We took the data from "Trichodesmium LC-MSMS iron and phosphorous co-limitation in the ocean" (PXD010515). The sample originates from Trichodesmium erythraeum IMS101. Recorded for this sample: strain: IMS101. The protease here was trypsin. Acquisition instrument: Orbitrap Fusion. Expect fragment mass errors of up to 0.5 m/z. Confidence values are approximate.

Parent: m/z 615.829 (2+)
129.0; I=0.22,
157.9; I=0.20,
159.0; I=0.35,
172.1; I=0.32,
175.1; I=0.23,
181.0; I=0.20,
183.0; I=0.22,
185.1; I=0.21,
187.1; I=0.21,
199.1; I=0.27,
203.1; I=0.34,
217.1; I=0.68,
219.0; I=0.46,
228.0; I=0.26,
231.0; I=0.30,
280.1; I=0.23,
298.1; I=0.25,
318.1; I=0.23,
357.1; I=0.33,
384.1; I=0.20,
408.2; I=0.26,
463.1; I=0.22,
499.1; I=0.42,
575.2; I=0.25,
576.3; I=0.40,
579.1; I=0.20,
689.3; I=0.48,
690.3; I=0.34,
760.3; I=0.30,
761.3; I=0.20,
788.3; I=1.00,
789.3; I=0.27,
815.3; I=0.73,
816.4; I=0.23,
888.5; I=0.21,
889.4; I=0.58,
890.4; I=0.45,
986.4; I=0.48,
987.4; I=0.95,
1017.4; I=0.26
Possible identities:
  MIPTVIEQSGR (prob. 0.99)
Mods: none
Theoretical neutral mass: 1229.6438 Da
Matched intensity: 31%
Neutral mass: 1229.643 Da
Peak assignments:
ion	m/z
y1+ +R	175.1
y5+	576.3
y6+ +I	689.3
y7+ +V	788.3
y8+ +T	889.4
y9+ +P	986.4
b2-NH3+	228.0
a2+	217.1
y7+ 13C	789.3